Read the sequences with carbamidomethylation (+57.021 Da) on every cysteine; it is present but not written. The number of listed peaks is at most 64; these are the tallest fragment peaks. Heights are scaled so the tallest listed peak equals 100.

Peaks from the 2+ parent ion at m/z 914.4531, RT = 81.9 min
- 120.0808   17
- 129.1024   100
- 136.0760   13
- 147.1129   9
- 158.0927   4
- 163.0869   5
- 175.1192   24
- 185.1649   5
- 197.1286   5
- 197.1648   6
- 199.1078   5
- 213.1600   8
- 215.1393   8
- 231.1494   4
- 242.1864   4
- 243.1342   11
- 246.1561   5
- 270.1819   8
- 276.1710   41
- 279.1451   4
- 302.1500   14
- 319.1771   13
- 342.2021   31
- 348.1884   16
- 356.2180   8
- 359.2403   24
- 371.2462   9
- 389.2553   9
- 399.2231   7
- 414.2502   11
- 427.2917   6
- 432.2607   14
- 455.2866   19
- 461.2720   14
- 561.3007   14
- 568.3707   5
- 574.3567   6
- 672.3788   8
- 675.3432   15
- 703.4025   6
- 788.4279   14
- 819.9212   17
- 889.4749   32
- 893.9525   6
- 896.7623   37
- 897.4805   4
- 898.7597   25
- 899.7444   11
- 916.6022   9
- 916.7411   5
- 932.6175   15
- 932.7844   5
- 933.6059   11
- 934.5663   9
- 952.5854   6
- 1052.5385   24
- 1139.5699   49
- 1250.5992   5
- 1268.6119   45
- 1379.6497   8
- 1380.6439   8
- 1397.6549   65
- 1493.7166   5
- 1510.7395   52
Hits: {"[Acetyl]-FKLEESYTLNSDLAR": "fairly confident, 90%"}
Modified residues: acetylation on the N-terminus | Chemical formula: C81H126N20O28 | Error: -7.3 ppm | Matched intensity: 47% | Neutral mass: 1826.892 Da
What each peak is: 120.08 immonium F, 136.08 immonium Y, 158.09 y1-NH3, 175.12 y1, 197.13 internal TL-H2O, 215.14 internal TL, 242.19 internal KL, 243.13 internal LE, 246.16 y2, 359.24 y3, 561.30 y5, 675.34 y6, 788.43 y7, 819.92 y14²⁺, 889.47 y8, 1052.54 y9, 1139.57 y10, 1250.60 b10-NH3, 1268.61 y11, 1379.65 y12-H2O, 1380.64 y12-H2O+i, 1397.65 y12, 1493.72 y13-NH3, 1510.74 y13

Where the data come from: Sample species: Homo sapiens. Sample conditions: clinical group: histologically normal; time: adult; material: natural killer cells; extract: basic reversed-phase peptide fractionation; method: basic reversed-phase fractionation, LTQ Orbitrap Elite; fraction: 08. Proteins were digested with trypsin. Spectra were acquired by HCD fragmentation.